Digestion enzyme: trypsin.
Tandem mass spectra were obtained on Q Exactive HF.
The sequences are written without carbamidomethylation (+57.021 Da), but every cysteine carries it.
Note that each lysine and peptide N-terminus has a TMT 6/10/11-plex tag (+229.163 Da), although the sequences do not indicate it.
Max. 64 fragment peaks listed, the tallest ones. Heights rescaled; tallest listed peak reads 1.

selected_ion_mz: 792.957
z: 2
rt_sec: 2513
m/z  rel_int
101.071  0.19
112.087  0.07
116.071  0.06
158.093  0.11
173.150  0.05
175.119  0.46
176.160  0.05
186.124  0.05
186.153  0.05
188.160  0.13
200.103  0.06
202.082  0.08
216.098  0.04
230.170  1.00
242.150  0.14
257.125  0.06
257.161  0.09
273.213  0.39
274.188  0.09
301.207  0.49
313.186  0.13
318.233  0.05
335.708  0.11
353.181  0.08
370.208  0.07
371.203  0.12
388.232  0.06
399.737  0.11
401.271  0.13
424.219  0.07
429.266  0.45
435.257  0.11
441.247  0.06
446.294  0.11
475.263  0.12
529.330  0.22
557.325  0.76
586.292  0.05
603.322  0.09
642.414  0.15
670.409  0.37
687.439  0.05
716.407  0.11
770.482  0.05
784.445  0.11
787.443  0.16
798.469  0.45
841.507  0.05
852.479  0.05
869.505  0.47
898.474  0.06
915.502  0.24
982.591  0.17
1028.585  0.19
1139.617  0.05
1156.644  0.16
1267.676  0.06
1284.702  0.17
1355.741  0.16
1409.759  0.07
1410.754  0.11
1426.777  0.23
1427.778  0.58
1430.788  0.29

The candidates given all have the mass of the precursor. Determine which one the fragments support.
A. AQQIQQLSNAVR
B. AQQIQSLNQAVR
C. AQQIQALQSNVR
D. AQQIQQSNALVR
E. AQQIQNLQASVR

C, namely AQQIQALQSNVR.

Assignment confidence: 99%
Ion assignments:
230.17 → intact tag
557.33 → b3
301.21 → b1
869.51 → b6
175.12 → y1
798.47 → b5
429.27 → b2
273.21 → a1
670.41 → b4
915.50 → y8
529.33 → a3
1028.59 → y9
101.07 → immonium Q
982.59 → b7
1284.70 → y11
1156.64 → y10
787.44 → y7
642.41 → a4
242.15 → int. QI
401.27 → a2
313.19 → int. IQA
475.26 → y4
371.20 → y3-NH3
158.09 → y1-NH3
716.41 → y6
784.45 → parent-NH3^2
603.32 → y5
274.19 → y2
257.16 → y2-NH3
202.08 → int. SN
370.21 → int. QQI
112.09 → immonium R-NH3
257.13 → int. QQ
388.23 → y3
441.25 → int. QIQA
200.10 → int. QA
898.47 → y8-NH3
1267.68 → y11-NH3
1139.62 → y10-NH3
852.48 → b6-NH3
586.29 → y5-NH3
841.51 → a6
216.10 → int. QS